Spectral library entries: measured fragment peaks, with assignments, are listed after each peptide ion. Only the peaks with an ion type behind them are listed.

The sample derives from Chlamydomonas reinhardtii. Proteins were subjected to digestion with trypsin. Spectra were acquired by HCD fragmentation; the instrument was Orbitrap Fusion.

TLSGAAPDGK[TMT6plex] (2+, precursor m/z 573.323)
[145.061,145] internal SG
[187.144,2020] a2
[215.139,785] b2
[216.098,1068] internal SGA
[230.170,931] cleaved tag
[284.160,229] b3-H2O
[287.135,428] internal SGAA
[302.172,158] b3
[341.184,291] b4-H2O
[358.710,393] y5^2
[376.276,323] y1
[402.233,231] a5
[412.218,710] b5-H2O
[430.232,274] b5
[433.297,2686] y2
[483.256,645] b6-H2O
[501.269,182] b6
[548.324,829] y3
[627.368,157] y4-H2O
[645.378,10000] y4
[716.415,2101] y5
[787.457,396] y6
[844.474,709] y7
[931.507,1606] y8
Certainty: firm

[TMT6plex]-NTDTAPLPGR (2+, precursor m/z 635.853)
[112.087,523] immonium R-NH3
[155.082,625] internal PG
[157.109,320] y1-H2O
[158.093,635] y1-NH3
[175.120,3377] y1
[183.150,293] internal PL-CO
[211.145,312] internal PL
[215.115,637] y2-NH3
[230.171,3694] cleaved tag
[232.141,288] y2
[312.167,9076] y3-NH3
[316.219,983] a1
[329.194,3781] y3
[344.214,2635] b1
[417.267,716] a2
[445.263,1076] b2
[522.306,911] y5-NH3
[539.332,2822] y5
[543.265,334] b3-NH3
[560.290,10000] b3
[610.370,1577] y6
[626.850,2357] parent-H2O^2
[627.345,4076] parent-NH3^2
[633.341,334] a4
[643.326,548] b4-H2O
[661.338,2876] b4
[704.380,1116] a5
[711.418,9705] y7
[714.362,651] b5-H2O
[732.376,7661] b5
[826.446,1100] y8
[829.430,1516] b6
[914.518,1449] a7
[927.495,1662] y9
[942.514,4399] b7
Certainty: firm